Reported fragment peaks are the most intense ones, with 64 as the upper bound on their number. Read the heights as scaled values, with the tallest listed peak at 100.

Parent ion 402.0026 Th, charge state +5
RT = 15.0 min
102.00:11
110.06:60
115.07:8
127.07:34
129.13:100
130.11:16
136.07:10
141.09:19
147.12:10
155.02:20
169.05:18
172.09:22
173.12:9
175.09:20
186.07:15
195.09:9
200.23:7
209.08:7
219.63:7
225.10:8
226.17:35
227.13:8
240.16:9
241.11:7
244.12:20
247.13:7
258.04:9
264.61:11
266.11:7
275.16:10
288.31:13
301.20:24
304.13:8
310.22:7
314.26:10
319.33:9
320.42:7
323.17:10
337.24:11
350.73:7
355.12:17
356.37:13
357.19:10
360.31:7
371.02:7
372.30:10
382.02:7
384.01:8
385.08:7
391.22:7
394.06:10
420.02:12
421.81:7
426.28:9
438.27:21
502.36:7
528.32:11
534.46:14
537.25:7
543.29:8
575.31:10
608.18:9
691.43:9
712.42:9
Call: GNVPKEPAKEEDHHHGPK [99%]
Formula: C86H132N28O28
Monoisotopic mass: 2004.9766 Da
Matched intensity: 42%
Backbone bonds with an ion: 9 of 17
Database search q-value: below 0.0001
Protein match: Interferon-activable protein 204 (Ifi204, P0DOV2)
Position in protein: 416-433
Residues the ladder does not order: G1-N2, V3-E6, P7-K9, E10-D12
Ions assigned:
H immonium 110.06
y1-H2O 129.13
y1 147.12
b2-NH3 155.02
b2 172.09
y4++ 219.63
y2-H2O 226.17
y2 244.12
y5++ 288.31
y3 301.20
y4 438.27
y9++ 543.29
y5 575.31
y12++ 691.43
y6 712.42

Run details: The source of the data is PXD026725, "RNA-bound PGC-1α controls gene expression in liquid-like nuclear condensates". Derived from Mus musculus. Proteolysis was carried out with trypsin. Fragments were measured at unit resolution, so match them within 0.5 m/z.